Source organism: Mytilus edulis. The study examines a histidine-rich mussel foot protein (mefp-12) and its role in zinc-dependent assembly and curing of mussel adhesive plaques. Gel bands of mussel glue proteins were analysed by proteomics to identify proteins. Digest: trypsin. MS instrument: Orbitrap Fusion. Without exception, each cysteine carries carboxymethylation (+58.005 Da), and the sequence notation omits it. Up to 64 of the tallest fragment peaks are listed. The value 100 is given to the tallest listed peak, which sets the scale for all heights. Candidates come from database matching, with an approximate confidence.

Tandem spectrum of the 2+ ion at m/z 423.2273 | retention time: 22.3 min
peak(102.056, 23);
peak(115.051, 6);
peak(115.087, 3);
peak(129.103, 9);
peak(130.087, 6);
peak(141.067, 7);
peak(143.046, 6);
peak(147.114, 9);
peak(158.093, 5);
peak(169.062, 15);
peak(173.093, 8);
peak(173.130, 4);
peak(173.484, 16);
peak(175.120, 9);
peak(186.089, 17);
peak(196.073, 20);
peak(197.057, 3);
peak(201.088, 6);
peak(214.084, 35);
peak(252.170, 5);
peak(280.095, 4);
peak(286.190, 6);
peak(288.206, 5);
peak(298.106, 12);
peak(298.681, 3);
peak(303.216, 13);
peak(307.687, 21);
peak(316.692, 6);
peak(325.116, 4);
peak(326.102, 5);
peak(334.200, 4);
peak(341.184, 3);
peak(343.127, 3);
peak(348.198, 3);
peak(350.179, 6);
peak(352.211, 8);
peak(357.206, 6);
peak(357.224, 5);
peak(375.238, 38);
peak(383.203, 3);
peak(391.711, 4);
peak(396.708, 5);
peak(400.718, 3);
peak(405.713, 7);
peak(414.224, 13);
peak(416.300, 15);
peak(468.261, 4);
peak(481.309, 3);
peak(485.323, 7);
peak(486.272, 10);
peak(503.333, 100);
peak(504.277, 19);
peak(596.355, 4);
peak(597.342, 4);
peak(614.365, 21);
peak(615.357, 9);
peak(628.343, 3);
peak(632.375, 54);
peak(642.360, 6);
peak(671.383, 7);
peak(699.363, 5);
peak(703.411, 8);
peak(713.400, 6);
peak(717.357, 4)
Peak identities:
mz,ion
102.056,imm(E)
115.051,a1
129.103,y1-H2O
130.087,y1-NH3
143.046,b1
147.114,y1
173.093,internal AE-CO
186.089,a2
196.073,b2-H2O
197.057,b2-NH3
201.088,internal AE
214.084,b2
252.170,y4++
286.190,y2-NH3
303.216,y2
307.687,y5-H2O++
316.692,y5++
325.116,b3-H2O
326.102,b3-NH3
343.127,b3
350.179,b6++
352.211,y6++
357.224,internal SLR
414.224,precursor-H2O++
416.300,y3
485.323,y4-H2O
486.272,internal ESLR
503.333,y4
614.365,y5-H2O
632.375,y5
703.411,y6
Peptide call: [Formyl]-NAESLRK
Confidence: 0.75
Could also be: none